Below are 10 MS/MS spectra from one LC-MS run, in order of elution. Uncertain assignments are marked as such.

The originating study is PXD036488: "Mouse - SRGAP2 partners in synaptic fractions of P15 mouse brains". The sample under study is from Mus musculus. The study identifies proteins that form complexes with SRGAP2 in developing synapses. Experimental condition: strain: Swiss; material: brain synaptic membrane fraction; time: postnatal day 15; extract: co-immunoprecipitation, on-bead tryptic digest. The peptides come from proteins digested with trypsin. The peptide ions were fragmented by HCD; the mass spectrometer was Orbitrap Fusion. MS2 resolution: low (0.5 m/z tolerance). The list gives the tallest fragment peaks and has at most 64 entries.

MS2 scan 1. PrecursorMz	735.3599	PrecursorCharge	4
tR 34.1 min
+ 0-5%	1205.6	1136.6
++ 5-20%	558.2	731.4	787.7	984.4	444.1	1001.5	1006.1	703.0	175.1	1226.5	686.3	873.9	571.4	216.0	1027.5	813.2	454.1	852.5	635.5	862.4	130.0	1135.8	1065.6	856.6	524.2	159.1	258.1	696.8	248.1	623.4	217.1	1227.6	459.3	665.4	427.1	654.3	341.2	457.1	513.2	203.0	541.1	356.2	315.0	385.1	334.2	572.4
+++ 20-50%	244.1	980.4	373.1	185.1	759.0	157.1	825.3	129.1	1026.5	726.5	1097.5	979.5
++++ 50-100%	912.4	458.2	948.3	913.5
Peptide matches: unassigned

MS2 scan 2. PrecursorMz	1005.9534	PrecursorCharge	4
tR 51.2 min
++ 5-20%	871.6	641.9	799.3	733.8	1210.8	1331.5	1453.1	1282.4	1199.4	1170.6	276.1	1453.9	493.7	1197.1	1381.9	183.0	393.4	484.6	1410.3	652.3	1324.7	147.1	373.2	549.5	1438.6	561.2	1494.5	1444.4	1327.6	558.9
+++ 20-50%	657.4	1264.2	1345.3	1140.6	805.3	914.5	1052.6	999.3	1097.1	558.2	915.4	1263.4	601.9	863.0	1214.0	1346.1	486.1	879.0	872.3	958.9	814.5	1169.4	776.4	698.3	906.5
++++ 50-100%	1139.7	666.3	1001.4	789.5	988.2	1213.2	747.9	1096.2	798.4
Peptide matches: no reliable match

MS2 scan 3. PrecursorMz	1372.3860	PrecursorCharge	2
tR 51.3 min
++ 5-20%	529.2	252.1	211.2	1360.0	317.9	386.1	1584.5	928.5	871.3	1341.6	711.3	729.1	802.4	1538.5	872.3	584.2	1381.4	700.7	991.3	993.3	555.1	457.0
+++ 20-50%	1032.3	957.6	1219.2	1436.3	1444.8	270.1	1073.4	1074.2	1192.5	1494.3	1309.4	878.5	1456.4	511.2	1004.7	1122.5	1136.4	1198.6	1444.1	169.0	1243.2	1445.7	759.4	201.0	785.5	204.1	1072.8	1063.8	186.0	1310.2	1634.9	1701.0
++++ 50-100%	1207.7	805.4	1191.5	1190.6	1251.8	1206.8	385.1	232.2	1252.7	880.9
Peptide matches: no confident match

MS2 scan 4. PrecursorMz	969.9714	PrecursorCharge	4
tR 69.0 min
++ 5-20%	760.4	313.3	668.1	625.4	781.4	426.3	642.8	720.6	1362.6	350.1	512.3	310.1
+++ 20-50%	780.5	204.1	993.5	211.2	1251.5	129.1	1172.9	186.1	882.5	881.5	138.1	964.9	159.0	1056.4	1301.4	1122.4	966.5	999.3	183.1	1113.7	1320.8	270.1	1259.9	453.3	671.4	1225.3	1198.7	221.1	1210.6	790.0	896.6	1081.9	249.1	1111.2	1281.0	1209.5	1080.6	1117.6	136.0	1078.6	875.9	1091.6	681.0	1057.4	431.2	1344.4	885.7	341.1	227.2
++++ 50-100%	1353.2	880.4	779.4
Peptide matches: unidentified

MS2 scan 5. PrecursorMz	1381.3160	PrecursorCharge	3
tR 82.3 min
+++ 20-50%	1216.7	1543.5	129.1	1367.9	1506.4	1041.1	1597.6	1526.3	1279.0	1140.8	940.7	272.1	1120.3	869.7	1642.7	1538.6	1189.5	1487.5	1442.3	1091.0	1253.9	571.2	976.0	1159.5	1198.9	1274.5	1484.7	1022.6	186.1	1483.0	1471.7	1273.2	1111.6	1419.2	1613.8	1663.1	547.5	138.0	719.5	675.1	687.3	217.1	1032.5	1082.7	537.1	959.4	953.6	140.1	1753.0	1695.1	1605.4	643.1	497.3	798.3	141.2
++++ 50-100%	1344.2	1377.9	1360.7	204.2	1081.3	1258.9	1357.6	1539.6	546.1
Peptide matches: none found

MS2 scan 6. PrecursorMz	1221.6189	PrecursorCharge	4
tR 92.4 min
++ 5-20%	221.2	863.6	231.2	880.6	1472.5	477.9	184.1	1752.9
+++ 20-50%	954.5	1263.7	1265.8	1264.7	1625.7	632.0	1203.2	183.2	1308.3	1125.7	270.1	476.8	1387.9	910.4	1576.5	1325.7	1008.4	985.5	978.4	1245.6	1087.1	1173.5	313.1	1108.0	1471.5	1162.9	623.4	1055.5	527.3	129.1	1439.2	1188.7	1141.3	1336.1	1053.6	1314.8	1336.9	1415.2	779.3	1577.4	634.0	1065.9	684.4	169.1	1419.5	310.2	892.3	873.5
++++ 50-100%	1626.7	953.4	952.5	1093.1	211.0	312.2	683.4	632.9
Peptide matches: none found

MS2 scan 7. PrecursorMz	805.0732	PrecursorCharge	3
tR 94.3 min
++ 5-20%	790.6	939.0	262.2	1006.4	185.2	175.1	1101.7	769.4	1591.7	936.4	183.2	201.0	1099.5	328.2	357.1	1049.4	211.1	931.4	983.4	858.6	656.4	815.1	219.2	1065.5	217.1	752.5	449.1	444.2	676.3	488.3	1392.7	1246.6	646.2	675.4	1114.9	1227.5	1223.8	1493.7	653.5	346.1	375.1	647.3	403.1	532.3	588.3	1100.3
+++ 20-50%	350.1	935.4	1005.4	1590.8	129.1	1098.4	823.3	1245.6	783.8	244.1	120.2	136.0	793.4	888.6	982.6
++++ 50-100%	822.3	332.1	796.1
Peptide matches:
  DSFVSSSLPTFFYIPHQEALK: 0.99
Elemental formula: C114H165N25O33
Order not shown by the fragments: D1-F3, S5-L8, P15-H16, Q17-K21
Peaks accounted for: y(5) = 588.3; y(7) = 822.3; y(8) = 935.4; y(9) = 1098.4; y(10) = 1245.6; y(11) = 1392.7; y(12) = 1493.7; y(13) = 1590.8; y(13) 2+ = 796.1; y(17) 2+ = 983.4; b(3) = 350.1; b(4) = 449.1; y(1)-H2O = 129.1; y(10)-H2O = 1227.5; b(3)-H2O = 332.1; a(2) = 175.1; imm(Y) = 136.0; y(8) M+1 = 936.4; y(9) M+1 = 1099.5; y(10) M+1 = 1246.6

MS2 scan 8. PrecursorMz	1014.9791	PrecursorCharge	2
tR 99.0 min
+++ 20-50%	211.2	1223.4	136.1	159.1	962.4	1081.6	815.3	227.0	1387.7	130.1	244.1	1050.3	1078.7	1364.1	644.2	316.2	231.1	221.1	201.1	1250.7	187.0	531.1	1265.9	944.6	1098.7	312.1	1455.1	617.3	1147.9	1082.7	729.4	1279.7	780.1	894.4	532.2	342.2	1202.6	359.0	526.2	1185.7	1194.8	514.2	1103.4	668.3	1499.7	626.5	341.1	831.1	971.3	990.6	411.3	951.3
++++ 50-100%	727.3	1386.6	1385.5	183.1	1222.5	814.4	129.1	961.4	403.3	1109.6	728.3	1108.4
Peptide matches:
  ATENDIYNFFSPLNPMR: 0.99
Elemental formula: C91H133N23O28S
Order not shown by the fragments: A1-D5, P12-N14, P15-R17
Peaks accounted for: y(3) = 403.3; y(6) = 727.3; y(7) = 814.4; y(8) = 961.4; y(9) = 1108.4; y(10) = 1222.5; y(11) = 1385.5; b(5) = 531.1; b(6) = 644.2; b(5)-NH3 = 514.2; imm(Y) = 136.1; y(6) M+1 = 728.3; y(7) M+1 = 815.3; y(8) M+1 = 962.4; y(10) M+1 = 1223.4; y(11) M+1 = 1386.6

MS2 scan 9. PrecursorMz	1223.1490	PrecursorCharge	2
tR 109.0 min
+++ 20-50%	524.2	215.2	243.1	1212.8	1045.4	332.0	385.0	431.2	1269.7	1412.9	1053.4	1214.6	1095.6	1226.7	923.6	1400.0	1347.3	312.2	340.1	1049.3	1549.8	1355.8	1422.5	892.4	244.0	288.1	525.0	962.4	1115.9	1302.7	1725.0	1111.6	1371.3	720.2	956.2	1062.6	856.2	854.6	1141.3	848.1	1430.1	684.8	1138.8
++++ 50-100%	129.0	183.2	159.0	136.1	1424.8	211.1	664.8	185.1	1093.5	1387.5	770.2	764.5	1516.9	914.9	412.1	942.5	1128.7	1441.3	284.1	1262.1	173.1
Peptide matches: unassigned

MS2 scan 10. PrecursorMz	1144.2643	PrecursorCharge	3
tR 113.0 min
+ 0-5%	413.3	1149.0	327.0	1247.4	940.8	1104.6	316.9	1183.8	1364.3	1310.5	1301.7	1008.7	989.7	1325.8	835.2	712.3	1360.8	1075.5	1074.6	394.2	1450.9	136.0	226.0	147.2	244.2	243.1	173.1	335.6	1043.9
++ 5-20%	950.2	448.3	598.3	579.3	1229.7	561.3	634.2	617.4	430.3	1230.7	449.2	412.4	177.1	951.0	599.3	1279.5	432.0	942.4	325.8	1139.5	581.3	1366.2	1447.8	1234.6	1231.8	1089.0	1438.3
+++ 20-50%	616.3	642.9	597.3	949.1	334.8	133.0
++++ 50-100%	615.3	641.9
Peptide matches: no reliable match